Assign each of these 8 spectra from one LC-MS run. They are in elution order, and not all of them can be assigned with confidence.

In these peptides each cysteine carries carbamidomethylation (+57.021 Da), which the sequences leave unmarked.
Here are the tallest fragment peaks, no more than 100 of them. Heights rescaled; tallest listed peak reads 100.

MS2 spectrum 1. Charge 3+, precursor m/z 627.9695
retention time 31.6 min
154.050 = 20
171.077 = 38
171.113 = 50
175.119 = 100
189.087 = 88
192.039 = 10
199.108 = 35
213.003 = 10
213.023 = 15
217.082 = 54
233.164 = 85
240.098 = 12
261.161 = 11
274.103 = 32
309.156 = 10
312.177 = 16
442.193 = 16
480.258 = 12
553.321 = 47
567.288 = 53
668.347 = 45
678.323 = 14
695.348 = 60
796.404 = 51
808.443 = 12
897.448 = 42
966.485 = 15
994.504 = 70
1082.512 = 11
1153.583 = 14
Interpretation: SEGAEQKADGTIQSGTFR (prob. 90%)
Fragment ions: 175.119 y1, 189.087 a2, 217.082 b2, 274.103 b3, 480.258 y4, 567.288 y5, 678.323 y6-NH3, 695.348 y6
Apparently also in the isolation window: FLPTQDAAVHR (2+), giving 261.161 b2, 312.177 y2, 553.321 y5, 668.347 y6, 796.404 y7, 897.448 y8, 994.504 y9

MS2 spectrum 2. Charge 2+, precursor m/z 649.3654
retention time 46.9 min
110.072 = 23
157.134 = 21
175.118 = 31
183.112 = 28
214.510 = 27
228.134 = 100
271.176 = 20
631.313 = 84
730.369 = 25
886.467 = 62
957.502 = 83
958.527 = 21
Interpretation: GAVIAGVVPGQSSR (prob. 90%)
Fragment ions: 175.118 y1, 228.134 b3, 631.313 y6, 886.467 y9, 957.502 y10

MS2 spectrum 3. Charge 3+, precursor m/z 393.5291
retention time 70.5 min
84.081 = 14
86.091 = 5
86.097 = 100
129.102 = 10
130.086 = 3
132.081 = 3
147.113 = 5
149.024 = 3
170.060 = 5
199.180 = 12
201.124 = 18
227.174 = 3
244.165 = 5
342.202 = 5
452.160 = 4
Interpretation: KLYDDDQGPK (prob. 60%) or anything else (prob. 40%)
Fragment ions: 84.081 imm K-NH3, 86.097 imm L/I, 129.102 y1-H2O, 130.086 y1-NH3, 147.113 y1, 244.165 y2

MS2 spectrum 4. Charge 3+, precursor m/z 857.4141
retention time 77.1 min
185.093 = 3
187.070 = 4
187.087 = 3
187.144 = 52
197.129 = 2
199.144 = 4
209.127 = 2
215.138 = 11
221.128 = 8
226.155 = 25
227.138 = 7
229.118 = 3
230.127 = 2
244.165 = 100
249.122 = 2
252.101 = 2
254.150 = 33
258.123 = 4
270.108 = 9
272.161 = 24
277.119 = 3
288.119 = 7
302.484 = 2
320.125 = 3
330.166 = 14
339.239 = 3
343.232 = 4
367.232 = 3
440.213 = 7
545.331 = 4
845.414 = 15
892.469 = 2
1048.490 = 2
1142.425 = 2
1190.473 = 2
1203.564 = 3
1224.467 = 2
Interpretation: GITIDATFGDSGDADNKAFETTVPK (prob. 60%) or anything else (prob. 40%)
Fragment ions: 187.070 DA internal, 187.144 IT-CO internal, 197.129 VP internal, 215.138 IT internal, 221.128 TF-CO internal, 226.155 y2-H2O, 227.138 y2-NH3, 229.118 ID internal, 244.165 y2, 249.122 TF internal, 254.150 b3-H2O, 270.108 DAT-H2O internal, 272.161 b3, 277.119 FE internal, 288.119 DAT internal, 320.125 FGD internal, 330.166 TID internal, 343.232 y3, 367.232 b4-H2O, 545.331 y5, 892.469 y8, 1203.564 b24-H2O++

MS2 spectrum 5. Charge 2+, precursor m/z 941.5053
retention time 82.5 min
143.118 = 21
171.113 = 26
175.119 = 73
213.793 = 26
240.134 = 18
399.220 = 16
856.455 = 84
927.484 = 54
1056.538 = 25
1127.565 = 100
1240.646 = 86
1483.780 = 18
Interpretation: AVLDGSVIAEAPQEDLVR (prob. 90%)
Fragment ions: 143.118 a2, 171.113 b2, 175.119 y1, 399.220 b4, 856.455 y7, 927.484 y8, 1056.538 y9, 1127.565 y10, 1240.646 y11, 1483.780 y14

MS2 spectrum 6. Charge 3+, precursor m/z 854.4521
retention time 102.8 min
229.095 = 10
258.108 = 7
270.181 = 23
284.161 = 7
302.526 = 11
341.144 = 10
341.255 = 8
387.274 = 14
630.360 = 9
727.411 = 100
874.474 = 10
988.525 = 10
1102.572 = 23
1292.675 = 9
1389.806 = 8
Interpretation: LGVVQGTLQETYAVNNFPGADLVR (prob. 90%)
Fragment ions: 229.095 NN internal, 258.108 QE internal, 270.181 b3, 387.274 y3, 630.360 y6, 727.411 y7, 874.474 y8, 988.525 y9, 1102.572 y10

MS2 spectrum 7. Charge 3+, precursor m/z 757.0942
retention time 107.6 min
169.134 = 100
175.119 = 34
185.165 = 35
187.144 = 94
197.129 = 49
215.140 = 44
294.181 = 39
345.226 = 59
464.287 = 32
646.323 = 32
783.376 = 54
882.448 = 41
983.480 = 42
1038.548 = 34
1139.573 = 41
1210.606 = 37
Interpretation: LVPPVVAALQAAGVTVHADDAVR (prob. 90%)
Fragment ions: 169.134 VP-CO internal, 175.119 y1, 185.165 a2, 197.129 VP internal, 294.181 VPP internal, 345.226 y3, 464.287 PPVVA internal, 646.323 y6, 783.376 y7, 882.448 y8, 983.480 y9, 1139.573 y11, 1210.606 y12

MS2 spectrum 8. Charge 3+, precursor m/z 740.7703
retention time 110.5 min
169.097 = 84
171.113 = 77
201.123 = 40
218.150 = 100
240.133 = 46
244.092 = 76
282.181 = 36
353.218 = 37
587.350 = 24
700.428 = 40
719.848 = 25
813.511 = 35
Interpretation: AVSIVEAVPALAGQTILVNGVAK (prob. 60%) or anything else (prob. 40%)
Fragment ions: 169.097 PA internal, 171.113 b2, 201.123 y2-NH3, 218.150 y2, 240.133 b3-H2O, 282.181 PAL internal, 353.218 b4-H2O, 587.350 y6, 700.428 y7, 813.511 y8

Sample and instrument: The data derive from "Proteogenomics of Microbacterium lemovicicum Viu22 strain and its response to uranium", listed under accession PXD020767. The analysed material came from Microbacterium sp. LEw-1055. Conditions of this sample: strain: Viu22. The protein sample was treated with trypsin for digestion. Recorded on Q Exactive HF.